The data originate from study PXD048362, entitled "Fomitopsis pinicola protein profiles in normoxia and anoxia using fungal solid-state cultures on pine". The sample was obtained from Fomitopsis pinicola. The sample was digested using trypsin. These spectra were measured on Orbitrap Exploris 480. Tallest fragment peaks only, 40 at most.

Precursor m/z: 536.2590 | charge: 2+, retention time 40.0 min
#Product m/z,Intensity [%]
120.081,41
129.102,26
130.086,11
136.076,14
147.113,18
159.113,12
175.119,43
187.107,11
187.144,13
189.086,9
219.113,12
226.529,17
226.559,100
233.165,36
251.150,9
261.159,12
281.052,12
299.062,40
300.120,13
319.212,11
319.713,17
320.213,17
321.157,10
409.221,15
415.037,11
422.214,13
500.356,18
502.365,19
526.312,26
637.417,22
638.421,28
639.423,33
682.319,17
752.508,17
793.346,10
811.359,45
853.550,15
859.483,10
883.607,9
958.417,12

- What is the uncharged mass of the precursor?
  With 1.00728 as the proton mass, (m/z − 1.00728) × 2 = 1070.503 Da.

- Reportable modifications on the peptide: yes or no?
  No modification to report.

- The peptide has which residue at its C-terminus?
  R, arginine.

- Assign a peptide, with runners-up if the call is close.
  LFEASDAYR
Confidence: secure, 99%

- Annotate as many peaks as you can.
  y7 at 811.359, y1 at 175.119, imm(F) at 120.081, a2 at 233.165, y6 at 682.319, y3 at 409.221, imm(Y) at 136.076, y8 at 958.417, b2 at 261.159, y7-H2O at 793.346, y2-NH3 at 321.157

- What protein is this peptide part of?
  DNA-directed RNA polymerase subunit beta (DAEQUDRAFT_807281, A0A165UJN6, Daedalea quercina), residues 1150 to 1158; the same sequence is also encoded elsewhere (other genes: 1).

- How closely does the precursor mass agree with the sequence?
  The error is +0.2 ppm relative to the theoretical m/z of 536.2589.

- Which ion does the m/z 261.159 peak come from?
  The identity of the m/z 261.159 peak is b2: the first 2 residues (LF), charge 1+.